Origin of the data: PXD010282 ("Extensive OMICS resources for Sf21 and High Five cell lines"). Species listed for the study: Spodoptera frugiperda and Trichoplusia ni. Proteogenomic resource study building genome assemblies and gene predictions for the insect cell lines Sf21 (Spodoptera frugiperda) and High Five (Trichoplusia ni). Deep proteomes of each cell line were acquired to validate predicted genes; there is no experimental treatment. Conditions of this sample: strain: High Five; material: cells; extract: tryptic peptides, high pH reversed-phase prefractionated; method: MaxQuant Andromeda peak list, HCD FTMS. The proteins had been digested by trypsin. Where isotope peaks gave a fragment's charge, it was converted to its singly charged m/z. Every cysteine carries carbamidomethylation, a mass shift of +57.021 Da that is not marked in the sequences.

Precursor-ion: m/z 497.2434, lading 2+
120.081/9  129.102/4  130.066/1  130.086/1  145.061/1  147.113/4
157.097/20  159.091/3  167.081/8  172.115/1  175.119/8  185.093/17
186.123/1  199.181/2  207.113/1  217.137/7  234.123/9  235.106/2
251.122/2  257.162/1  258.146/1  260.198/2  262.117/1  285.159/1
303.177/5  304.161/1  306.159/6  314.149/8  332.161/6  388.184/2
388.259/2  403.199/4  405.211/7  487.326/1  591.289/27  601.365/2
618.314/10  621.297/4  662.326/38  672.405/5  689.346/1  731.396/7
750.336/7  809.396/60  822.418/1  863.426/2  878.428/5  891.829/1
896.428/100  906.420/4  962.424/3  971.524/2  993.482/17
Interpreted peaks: y1 175.119 | y2 304.161 | y3 405.211 | y4 591.289 | y5 662.326 | y6 809.396 | y7 896.428 | b2 185.093 | b3 332.161 | b4 403.199 | y3-NH3 388.184 | b2-H2O 167.081 | b3-H2O 314.149 | a2 157.097 | precursor 993.482 | internal SF-CO 207.113 | internal SF 235.106 | imm. F 120.081 | imm. W 159.091
Plausible peptides:
1. PSFAWTER (99%)
Formula: C46H64N12O13
Monoisotopic mass: 992.4716 Da
Cleavages seen: 7 of 7
Neutral mass: 992.472 Da
Order not fixed by the main ion series: none